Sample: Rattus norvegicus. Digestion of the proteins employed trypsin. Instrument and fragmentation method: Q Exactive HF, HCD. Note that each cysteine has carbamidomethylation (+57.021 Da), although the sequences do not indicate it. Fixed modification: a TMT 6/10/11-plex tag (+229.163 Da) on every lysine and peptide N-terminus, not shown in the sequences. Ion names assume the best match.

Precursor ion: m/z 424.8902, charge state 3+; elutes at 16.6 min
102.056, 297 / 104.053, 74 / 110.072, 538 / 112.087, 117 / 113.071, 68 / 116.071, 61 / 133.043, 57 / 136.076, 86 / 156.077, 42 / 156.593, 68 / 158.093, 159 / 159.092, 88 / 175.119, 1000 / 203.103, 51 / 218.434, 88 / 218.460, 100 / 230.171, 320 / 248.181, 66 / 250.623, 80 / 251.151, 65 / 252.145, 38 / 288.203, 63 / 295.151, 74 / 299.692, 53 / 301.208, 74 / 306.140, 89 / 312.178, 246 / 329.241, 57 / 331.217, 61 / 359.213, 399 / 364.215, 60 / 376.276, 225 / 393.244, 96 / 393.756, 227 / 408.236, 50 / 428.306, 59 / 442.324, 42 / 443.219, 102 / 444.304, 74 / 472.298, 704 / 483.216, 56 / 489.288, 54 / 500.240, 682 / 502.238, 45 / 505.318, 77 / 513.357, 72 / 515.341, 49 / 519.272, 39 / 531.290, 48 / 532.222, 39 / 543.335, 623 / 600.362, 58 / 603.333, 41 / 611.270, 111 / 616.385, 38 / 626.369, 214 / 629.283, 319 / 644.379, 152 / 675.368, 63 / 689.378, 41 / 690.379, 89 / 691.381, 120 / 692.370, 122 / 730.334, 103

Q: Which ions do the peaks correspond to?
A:
* 175.119 = y1
* 472.298 = b2
* 500.240 = y4
* 543.335 = b3
* 110.072 = immonium H
* 359.213 = b1
* 230.171 = tag ion
* 629.283 = y5
* 102.056 = immonium E
* 312.178 = y2
* 626.369 = b4-H2O
* 158.093 = y1-NH3
* 644.379 = b4
* 112.087 = immonium R-NH3
* 611.270 = y5-H2O
* 730.334 = y6
* 443.219 = y3
* 306.140 = y5-H2O^2
* 250.623 = y4^2
* 104.053 = immonium M
* 295.151 = y2-NH3
* 444.304 = a2
* 156.593 = y2^2
* 331.217 = a1
* 483.216 = y4-NH3
* 515.341 = a3
* 616.385 = a4

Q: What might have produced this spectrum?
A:
  ELATEGMHR (99%)